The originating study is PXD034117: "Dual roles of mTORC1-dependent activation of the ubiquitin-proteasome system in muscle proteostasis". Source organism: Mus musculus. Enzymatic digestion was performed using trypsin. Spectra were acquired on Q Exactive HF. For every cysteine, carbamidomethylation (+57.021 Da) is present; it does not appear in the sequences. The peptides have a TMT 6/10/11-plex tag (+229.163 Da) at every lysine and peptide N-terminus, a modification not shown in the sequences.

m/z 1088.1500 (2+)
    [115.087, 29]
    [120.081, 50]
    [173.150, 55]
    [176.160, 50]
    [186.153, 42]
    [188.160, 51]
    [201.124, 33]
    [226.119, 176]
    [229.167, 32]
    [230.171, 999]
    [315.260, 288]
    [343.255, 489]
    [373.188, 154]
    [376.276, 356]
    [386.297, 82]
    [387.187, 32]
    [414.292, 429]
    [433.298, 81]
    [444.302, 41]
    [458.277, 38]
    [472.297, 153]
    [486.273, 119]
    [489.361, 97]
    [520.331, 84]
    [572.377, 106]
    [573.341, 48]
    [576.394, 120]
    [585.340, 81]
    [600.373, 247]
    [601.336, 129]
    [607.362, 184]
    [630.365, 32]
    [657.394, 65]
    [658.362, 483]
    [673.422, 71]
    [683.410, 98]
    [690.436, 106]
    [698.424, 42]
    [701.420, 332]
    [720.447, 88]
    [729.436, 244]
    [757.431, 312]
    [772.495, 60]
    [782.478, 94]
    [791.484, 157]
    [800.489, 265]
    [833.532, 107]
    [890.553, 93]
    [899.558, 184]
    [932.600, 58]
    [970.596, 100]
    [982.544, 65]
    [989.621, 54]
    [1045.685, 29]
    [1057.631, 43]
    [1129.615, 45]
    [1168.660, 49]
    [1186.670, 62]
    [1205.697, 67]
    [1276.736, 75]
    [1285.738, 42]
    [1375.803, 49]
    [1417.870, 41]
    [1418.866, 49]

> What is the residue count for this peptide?
16 residues in total.

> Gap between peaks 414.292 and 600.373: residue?
The match is tryptophan (W): gap 186.081, residue mass 186.079.

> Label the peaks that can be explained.
230.171: intact tag
343.255: b_1
414.292: b_2
376.276: y_1
701.420: b_4
315.260: a_1
800.489: b_5
600.373: b_3
899.558: b_6
791.484: y_5
576.394: y_3
486.273: int(WTVV)
572.377: a_3
690.436: y_4
970.596: b_7
683.410: b_4-H2O
489.361: y_2
782.478: b_5-H2O
890.553: y_6
386.297: a_2
1276.736: y_10
673.422: a_4
1205.697: y_9
1186.670: b_9
772.495: a_5
989.621: y_7
1375.803: y_11
1168.660: b_9-H2O
1057.631: b_8
1285.738: b_10
201.124: int(TV)
387.187: int(VASE)

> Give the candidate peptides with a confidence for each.
LAWTVVASEVVTNSLK
Conf.: almost certain, 99%

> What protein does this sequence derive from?
Titin (Ttn, A2ASS6), residues 25553 to 25568.

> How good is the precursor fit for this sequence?
The calculated value is m/z 1088.1431, and the resulting error is +6.3 ppm.

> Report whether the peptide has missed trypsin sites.
Missed cleavages: none.